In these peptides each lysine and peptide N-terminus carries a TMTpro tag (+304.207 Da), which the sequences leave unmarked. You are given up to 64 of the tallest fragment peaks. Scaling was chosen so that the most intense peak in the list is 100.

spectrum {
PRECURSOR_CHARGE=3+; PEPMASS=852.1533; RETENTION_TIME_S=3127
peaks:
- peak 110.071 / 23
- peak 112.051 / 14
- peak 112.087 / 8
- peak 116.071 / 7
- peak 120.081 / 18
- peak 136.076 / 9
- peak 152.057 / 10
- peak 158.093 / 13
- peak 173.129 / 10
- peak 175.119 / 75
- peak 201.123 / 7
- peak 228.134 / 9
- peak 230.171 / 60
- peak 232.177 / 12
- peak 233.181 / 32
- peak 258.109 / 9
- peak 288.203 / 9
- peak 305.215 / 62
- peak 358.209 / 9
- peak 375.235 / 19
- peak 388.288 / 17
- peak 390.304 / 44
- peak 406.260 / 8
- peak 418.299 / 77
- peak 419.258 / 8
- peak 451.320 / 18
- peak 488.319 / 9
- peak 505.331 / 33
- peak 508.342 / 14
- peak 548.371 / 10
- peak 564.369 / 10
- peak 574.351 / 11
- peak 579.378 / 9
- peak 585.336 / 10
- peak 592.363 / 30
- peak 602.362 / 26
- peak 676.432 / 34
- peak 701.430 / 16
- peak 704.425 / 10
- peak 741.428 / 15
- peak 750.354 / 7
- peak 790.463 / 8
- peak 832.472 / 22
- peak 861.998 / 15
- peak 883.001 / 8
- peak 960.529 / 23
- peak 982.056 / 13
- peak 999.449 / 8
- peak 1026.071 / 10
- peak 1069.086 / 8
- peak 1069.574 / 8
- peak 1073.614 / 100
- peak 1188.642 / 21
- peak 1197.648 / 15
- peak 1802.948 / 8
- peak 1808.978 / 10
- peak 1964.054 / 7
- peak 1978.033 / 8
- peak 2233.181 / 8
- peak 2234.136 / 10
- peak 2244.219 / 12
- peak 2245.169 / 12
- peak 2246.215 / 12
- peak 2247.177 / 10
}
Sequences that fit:
1. ISSPTGSKDLQMVNISLR	very strong, 99%
Modified residues: only the fixed ones
Elemental formula: C98[13C]14H194N26[15N]4O34S
Theoretical neutral mass: 2553.4446 Da
Matched intensity: 61%
Bonds covered: 14 of 17
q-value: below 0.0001
From protein: Prohibitin-2 (PHB2, Q99623)
Residues: 90-107
Protein's organism: Homo sapiens
Stretches of unproven order: P4-T5, G6-K8
Ion assignments:
* 112.09 = immonium R-NH3
* 158.09 = y1-NH3
* 173.13 = int IS-CO
* 175.12 = y1
* 201.12 = int IS
* 228.13 = int NI
* 288.20 = y2
* 305.22 = cleaved tag
* 358.21 = y3-NH3
* 375.24 = y3
* 390.30 = a1
* 418.30 = b1
* 488.32 = y4
* 505.33 = b2
* 564.37 = a3
* 574.35 = b3-H2O
* 585.34 = y5-NH3
* 592.36 = b3
* 602.36 = y5
* 701.43 = y6
* 741.43 = b9²⁺
* 790.46 = b5
* 832.47 = y7
* 862.00 = b11²⁺
* 883.00 = y13²⁺
* 960.53 = y8
* 982.06 = y15²⁺
* 1069.09 = y17²⁺
* 1073.61 = y9
* 1188.64 = y10

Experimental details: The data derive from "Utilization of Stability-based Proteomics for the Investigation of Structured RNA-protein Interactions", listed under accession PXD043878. Organism: Homo sapiens. Sample conditions: strain: LNCaP; material: nuclear lysate. Peptides were generated by digestion with trypsin. Acquisition: HCD on Orbitrap Exploris 480.